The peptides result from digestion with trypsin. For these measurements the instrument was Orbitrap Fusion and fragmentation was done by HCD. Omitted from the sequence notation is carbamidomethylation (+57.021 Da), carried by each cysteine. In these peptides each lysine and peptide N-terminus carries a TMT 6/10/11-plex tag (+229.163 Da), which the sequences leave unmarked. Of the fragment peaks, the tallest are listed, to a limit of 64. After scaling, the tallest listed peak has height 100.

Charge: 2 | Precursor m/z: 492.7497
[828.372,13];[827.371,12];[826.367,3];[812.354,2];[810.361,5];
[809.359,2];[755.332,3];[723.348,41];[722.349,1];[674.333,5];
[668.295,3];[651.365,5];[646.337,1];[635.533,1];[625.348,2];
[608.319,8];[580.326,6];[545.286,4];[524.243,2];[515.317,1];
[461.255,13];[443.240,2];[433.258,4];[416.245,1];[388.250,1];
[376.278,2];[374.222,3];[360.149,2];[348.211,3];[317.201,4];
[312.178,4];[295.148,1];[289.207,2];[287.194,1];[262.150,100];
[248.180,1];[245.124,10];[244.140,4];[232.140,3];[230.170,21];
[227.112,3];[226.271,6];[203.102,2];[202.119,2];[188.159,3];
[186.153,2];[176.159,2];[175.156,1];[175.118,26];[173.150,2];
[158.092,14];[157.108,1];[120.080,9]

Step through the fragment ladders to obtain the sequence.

The uncharged mass of the precursor at m/z 492.7497 (2+) is 983.485 Da.

y series, reading in from the C-terminus, initial value water plus a proton (19.018):
y1 175.118: +156.100 = R
y2 262.150: +87.032 = S
y4 524.243: +262.093 = possibly D + F, or M + M (order not shown)
y6 668.295: +144.052 = possibly G + S (order not shown)
Final y -> MH+: 316.20 = S with the terminal +229.16

Beginning at a proton (1.007), read the b ions from the N-terminus:
b1 317.201: +316.194 = S with the terminal +229.16
b2 374.222: +57.021 = G
b3 461.255: +87.033 = S
b4 608.319: +147.064 = F
b5 723.348: +115.029 = D
From the final b ion to the whole peptide (MH+ minus water): 243.13 = possibly R + S (order not shown)

Answer: the peptide is SGSFDSR, with calculated mass 983.488 Da.

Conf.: 98%
Ion assignments: 120.080 is imm F | 157.108 is y1-H2O | 158.092 is y1-NH3 | 175.118 is y1 | 230.170 is cleaved tag | 244.140 is y2-H2O | 245.124 is y2-NH3 | 262.150 is y2 | 289.207 is a1 | 317.201 is b1 | 360.149 is y3-NH3 | 374.222 is b2 | 433.258 is a3 | 443.240 is b3-H2O | 461.255 is b3 | 524.243 is y4 | 580.326 is a4 | 608.319 is b4 | 668.295 is y6 | 723.348 is b5